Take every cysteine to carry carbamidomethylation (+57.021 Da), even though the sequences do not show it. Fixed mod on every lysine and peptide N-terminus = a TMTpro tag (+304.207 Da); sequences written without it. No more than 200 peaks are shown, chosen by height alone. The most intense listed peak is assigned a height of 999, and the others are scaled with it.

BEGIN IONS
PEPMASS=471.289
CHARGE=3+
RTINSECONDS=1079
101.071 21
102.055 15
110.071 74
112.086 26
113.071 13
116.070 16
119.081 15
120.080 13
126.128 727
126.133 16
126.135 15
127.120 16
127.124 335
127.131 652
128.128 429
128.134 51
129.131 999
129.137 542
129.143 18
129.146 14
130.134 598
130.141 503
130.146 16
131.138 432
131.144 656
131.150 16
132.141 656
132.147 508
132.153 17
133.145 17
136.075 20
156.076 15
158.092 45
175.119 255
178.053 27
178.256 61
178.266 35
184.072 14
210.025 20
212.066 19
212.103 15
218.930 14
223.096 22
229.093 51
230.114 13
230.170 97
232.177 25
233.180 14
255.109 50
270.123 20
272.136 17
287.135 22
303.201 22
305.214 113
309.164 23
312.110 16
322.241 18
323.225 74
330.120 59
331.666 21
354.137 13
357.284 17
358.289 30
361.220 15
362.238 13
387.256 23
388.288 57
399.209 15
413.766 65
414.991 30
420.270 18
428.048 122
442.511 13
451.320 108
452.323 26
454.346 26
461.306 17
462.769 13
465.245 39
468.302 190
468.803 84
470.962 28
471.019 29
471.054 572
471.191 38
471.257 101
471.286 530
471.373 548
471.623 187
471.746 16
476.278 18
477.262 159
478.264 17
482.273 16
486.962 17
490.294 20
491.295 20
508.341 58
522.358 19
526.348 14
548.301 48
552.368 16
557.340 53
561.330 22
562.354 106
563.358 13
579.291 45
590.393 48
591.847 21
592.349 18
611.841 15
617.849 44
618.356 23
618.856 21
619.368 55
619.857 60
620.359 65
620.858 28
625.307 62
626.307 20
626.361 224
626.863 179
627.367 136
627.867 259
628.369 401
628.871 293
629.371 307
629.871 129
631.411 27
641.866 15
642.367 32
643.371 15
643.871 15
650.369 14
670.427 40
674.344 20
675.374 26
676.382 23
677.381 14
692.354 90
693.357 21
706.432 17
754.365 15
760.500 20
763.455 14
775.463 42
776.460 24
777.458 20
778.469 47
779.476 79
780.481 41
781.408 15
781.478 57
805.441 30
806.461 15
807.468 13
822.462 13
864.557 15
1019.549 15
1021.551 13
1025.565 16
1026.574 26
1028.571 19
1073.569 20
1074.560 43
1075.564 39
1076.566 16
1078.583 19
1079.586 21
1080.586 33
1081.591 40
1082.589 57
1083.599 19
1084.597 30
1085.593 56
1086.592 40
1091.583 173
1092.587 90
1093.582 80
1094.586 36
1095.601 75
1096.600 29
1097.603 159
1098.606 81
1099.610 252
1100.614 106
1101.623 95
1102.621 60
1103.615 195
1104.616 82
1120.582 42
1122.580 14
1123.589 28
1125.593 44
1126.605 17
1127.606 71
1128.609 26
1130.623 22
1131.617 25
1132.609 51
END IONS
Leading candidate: GDASGLKR
Est. probability: 0.95
PTMs: only the fixed ones
Elemental formula: C48[13C]14H108N14[15N]4O18
Intensity explained: 51%
Precursor neutral mass: 1410.845 Da
Assigned peaks: 112.086 -> R-NH3 immonium; 126.128 -> tag reporter; 126.133 -> tag reporter; 126.135 -> tag reporter; 127.120 -> tag reporter; 127.124 -> tag reporter; 127.131 -> tag reporter; 128.128 -> tag reporter; 128.134 -> tag reporter; 129.131 -> tag reporter; 129.137 -> tag reporter; 129.143 -> tag reporter; 129.146 -> tag reporter; 130.134 -> tag reporter; 130.141 -> tag reporter; 130.146 -> tag reporter; 131.138 -> tag reporter; 131.144 -> tag reporter; 131.150 -> tag reporter; 132.141 -> tag reporter; 132.147 -> tag reporter; 132.153 -> tag reporter; 133.145 -> tag reporter; 158.092 -> y1-NH3; 175.119 -> y1; 305.214 -> whole tag; 362.238 -> b1; 468.302 -> y6^2; 468.803 -> y6^2 13C; 471.286 -> prec^3; 471.623 -> prec^3 13C; 477.262 -> b2; 478.264 -> b2 13C; 548.301 -> b3; 590.393 -> y2-NH3; 619.368 -> b7^2; 674.344 -> b5-H2O; 692.354 -> b5; 693.357 -> b5 13C; 706.432 -> prec^2; 760.500 -> y4-NH3; 805.441 -> b6; 864.557 -> y5

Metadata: The specimen is from Mus musculus. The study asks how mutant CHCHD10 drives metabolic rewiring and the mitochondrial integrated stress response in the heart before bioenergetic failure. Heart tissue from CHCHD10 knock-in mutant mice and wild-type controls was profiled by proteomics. Sample details: material: heart. Digestion: trypsin. The spectra come from Orbitrap Fusion Lumos, and fragmentation was by HCD.